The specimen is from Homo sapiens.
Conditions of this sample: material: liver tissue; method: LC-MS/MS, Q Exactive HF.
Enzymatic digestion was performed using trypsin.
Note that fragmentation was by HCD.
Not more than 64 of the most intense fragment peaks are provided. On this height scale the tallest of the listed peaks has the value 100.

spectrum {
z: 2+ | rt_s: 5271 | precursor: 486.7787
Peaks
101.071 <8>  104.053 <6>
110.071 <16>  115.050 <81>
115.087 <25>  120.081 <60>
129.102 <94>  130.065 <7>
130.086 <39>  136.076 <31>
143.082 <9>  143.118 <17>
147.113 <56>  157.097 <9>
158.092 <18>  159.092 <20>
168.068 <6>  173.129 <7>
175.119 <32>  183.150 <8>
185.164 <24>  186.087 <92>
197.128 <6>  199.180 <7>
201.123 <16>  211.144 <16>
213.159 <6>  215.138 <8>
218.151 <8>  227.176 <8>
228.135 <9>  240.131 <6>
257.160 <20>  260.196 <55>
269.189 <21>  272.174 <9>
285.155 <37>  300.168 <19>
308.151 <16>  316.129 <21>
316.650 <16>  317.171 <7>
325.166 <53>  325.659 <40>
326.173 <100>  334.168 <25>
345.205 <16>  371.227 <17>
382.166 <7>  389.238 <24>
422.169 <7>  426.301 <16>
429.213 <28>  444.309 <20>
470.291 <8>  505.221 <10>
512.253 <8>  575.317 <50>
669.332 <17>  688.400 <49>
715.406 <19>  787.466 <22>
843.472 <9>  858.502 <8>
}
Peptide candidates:
1) (+43.01)-AAVLWELK - firm
Modified residues: carbamylation on the N-terminus; Molecular formula: C46H73N11O12; Calculated monoisotopic mass: 971.5440 Da; Error: -1.2 ppm; Precursor neutral mass: 971.543 Da
Peaks accounted for: y1-H2O = 129.102, b2 = 186.087, b1 = 115.050, y1 = 147.113, y2 = 260.196, y4 = 575.317, y5 = 688.400, y1-NH3 = 130.086, b3 = 285.155, int. LWE = 429.213, y3 = 389.238, y6 = 787.466, a3 = 257.160, W immonium = 159.092, a2 = 158.092, y3-H2O = 371.227, y7 = 858.502